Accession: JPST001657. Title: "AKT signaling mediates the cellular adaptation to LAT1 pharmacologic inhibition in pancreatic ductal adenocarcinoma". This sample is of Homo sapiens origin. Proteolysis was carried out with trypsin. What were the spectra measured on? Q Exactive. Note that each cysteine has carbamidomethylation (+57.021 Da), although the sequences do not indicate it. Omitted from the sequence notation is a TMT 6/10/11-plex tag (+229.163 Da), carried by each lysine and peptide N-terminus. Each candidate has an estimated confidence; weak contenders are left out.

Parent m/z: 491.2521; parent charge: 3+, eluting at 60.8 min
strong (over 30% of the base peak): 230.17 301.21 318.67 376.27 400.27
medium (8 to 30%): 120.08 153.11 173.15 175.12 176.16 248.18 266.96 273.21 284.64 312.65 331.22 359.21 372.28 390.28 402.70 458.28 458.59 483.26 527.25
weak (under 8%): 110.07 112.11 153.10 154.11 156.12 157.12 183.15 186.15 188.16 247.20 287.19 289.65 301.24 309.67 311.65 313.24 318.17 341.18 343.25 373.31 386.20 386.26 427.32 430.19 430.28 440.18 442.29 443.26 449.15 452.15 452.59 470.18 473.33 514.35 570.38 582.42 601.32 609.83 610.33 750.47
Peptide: GIPAS(+79.97)PS(+79.97)PK
P(correct): 85%
Close rivals: n/a
Formula: C54[13C]8H106N12[15N]2O22P2
Intensity explained: 30%
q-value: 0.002
Order not fixed by the main ion series: P3-S7
Fragment matches: 376.27 is y1, 473.33 is y2, 287.19 is b1, 400.27 is b2, 372.28 is a2, 458.59 is precursor-H3PO4^3, 230.17 is tag ion